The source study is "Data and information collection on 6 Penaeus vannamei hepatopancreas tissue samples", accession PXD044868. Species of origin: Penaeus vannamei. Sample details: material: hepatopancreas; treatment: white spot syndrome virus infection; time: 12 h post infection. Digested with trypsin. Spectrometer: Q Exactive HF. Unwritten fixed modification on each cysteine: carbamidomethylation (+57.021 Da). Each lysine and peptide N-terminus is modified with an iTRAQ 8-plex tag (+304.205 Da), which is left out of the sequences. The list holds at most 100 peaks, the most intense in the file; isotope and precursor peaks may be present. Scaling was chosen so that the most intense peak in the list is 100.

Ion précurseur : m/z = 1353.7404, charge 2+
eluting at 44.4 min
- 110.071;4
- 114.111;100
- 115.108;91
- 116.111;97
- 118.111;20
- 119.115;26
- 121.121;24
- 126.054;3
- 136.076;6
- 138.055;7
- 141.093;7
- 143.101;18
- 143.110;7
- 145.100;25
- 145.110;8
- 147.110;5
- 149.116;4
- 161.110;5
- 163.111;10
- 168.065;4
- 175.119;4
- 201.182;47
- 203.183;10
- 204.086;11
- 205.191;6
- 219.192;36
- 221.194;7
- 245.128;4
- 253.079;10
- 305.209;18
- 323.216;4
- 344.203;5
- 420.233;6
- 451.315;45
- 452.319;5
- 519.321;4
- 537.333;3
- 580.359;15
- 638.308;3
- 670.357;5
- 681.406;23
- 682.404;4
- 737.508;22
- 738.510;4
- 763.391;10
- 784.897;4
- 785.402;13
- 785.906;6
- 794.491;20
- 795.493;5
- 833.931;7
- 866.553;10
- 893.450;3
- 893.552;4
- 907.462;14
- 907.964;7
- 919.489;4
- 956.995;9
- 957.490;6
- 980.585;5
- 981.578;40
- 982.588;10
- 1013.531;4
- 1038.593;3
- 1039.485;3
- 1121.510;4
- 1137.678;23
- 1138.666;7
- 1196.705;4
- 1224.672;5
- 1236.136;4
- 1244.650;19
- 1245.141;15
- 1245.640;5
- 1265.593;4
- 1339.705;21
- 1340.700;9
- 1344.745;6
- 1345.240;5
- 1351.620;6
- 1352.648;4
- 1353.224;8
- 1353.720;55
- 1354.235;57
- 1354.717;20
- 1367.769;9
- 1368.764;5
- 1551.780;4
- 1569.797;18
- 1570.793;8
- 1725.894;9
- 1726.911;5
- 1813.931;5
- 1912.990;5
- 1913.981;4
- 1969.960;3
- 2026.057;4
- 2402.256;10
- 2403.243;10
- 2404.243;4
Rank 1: KEDGWDTEPFVLTEK (99%)
Modifications: only the fixed ones | Chemical formula: C102[13C]21H192N27[15N]3O37 | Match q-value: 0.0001 | Observed mass: 2705.466 Da | Cleavage: one end was not made by the enzyme | Residues whose order the peaks leave open: T7-E8
Labelled peaks: 114.111 (tag reporter), 115.108 (tag reporter), 116.111 (tag reporter), 118.111 (tag reporter), 119.115 (tag reporter), 121.121 (tag reporter), 245.128 (internal-PF), 305.209 (tag ion), 451.315 (y1), 452.319 (y1 13C), 580.359 (y2), 681.406 (y3), 682.404 (y3 13C), 737.508 (b1), 738.510 (b1 13C), 785.402 (b8²⁺), 785.906 (b8²⁺ 13C), 794.491 (y4), 795.493 (y4 13C), 833.931 (b9²⁺), 866.553 (b2), 893.552 (y5), 907.462 (b10²⁺), 907.964 (b10²⁺ 13C), 956.995 (b11²⁺), 957.490 (b11²⁺ 13C), 981.578 (b3), 982.588 (b3 13C), 1013.531 (b12²⁺), 1038.593 (b4), 1137.678 (y7), 1224.672 (b5), 1339.705 (b6), 1340.700 (b6 13C), 1367.769 (y9), 1368.764 (y9 13C), 1551.780 (b8-H2O), 1569.797 (b8), 1570.793 (b8 13C), 1725.894 (y12), 1726.911 (y12 13C), 1813.931 (b10), 1912.990 (b11), 1913.981 (b11 13C), 1969.960 (y14), 2026.057 (b12)